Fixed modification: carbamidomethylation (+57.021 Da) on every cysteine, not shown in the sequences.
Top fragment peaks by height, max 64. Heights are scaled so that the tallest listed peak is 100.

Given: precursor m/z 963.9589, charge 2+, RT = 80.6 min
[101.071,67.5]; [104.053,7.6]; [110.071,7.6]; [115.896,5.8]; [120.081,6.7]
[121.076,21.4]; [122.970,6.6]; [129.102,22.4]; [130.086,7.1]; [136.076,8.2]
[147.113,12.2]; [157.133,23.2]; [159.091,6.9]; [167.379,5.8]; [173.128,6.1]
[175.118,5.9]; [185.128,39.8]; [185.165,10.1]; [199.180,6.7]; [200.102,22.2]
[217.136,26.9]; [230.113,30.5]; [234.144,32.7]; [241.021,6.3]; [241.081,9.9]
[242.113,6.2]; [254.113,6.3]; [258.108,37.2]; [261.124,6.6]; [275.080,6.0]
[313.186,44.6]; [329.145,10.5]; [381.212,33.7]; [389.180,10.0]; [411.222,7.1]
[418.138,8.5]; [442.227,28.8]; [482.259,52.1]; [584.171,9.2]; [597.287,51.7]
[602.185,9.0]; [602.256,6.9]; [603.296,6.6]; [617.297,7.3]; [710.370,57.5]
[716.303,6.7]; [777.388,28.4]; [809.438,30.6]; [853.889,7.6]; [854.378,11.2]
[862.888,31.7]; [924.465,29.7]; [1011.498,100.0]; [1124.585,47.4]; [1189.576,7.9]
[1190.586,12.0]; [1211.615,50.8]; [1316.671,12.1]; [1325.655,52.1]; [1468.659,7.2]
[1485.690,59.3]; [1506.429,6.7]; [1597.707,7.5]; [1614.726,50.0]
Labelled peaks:
101.071,Imm-Q
120.081,Imm-F
129.102,y1-18
130.086,y1-17
147.113,y1
157.133,a2
185.128,b2
200.102,internal AQ
230.113,internal QE-28
234.144,y2
258.108,internal QE
275.080,internal CN
313.186,b3
329.145,internal AQE
381.212,y3
418.138,internal QEC
442.227,b4
482.259,y4
597.287,y5
602.256,b5
710.370,y6
716.303,b6
809.438,y7
862.888,y15-18^2+
924.465,y8
1011.498,y9
1124.585,y10
1211.615,y11
1325.655,y12
1468.659,y13-17
1485.690,y13
1597.707,y14-17
1614.726,y14
Proposed peptides:
  LAQECNSLSDVLDTFSK (99%)
PTMs: only the fixed ones; Elemental formula: C81H131N21O31S; Theoretical neutral mass: 1925.9041 Da; Cleavages seen: 15 of 16; Measured neutral mass: 1925.903 Da; Order not shown by the fragments: L1-A2

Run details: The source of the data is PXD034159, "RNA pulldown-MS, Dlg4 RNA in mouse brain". organism=Mus musculus. Digestion of the proteins employed trypsin. Tandem mass spectra were obtained on Q Exactive HF.